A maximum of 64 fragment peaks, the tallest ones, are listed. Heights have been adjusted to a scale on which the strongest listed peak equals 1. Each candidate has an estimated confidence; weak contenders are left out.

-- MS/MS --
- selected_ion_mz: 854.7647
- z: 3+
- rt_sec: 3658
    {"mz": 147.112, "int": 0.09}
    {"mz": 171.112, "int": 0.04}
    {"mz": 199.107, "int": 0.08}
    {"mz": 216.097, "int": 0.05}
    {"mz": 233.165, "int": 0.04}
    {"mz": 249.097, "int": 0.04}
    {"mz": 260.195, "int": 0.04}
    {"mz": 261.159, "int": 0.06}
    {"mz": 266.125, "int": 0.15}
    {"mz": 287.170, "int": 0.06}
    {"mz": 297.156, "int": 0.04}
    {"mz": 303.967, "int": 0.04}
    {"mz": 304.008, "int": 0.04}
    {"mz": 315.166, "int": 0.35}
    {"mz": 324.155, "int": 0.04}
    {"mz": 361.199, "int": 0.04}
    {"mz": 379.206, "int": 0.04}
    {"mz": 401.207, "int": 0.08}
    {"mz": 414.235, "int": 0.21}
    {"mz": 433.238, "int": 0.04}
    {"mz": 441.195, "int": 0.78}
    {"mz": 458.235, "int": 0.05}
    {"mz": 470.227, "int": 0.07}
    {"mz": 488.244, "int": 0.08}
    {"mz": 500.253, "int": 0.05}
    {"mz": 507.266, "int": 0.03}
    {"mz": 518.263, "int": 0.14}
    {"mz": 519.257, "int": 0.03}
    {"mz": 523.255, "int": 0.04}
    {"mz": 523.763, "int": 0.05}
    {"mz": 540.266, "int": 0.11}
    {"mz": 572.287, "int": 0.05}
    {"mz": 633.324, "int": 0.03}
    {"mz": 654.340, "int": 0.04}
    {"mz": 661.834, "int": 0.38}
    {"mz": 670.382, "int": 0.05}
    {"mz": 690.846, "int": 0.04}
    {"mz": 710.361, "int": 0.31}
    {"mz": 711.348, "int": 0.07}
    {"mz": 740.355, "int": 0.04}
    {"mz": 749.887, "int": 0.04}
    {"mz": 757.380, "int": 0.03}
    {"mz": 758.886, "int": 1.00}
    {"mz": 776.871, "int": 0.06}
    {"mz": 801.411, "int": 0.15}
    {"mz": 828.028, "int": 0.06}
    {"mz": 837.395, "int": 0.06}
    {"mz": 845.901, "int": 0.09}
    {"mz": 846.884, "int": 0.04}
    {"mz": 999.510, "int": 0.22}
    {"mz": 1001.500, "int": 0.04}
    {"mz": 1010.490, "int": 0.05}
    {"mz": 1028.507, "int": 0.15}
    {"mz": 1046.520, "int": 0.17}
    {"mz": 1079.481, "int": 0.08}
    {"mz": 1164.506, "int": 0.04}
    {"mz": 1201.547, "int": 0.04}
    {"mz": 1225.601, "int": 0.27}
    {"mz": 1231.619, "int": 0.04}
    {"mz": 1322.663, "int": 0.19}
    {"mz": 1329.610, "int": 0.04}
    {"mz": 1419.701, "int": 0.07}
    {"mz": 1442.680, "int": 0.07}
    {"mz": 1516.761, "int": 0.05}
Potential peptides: {"LFGSTPATEAAPPPPEPTPAAEASQK": "highly likely, 90%"}
Elemental formula: C114H176N28O39
Intensity explained: 55%
Fragment annotation:
* 147.112 = y1
* 433.238 = y4
* 633.324 = y6
* 801.411 = y8
* 401.207 = y8++
* 999.510 = y10
* 500.253 = y10++
* 1225.601 = y12
* 1322.663 = y13
* 661.834 = y13++
* 1419.701 = y14
* 710.361 = y14++
* 1516.761 = y15
* 758.886 = y15++
* 261.159 = b2
* 1046.520 = b11
* 749.887 = y15-H2O++
* 488.244 = b5-H2O
* 757.380 = b8-H2O
* 1028.507 = b11-H2O
* 233.165 = a2
* 171.112 = internal TP-CO
* 199.107 = internal TP
* 216.097 = internal SQ
* 324.155 = internal PPE
* 470.227 = internal PATEA
* 518.263 = internal PPPPE

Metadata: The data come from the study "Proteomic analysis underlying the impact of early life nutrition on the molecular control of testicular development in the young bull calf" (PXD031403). The biological source of the sample is Bos taurus. Conditions of this sample: material: testes parenchyma. Digestion: trypsin. How were the spectra acquired? On Q Exactive, using HCD.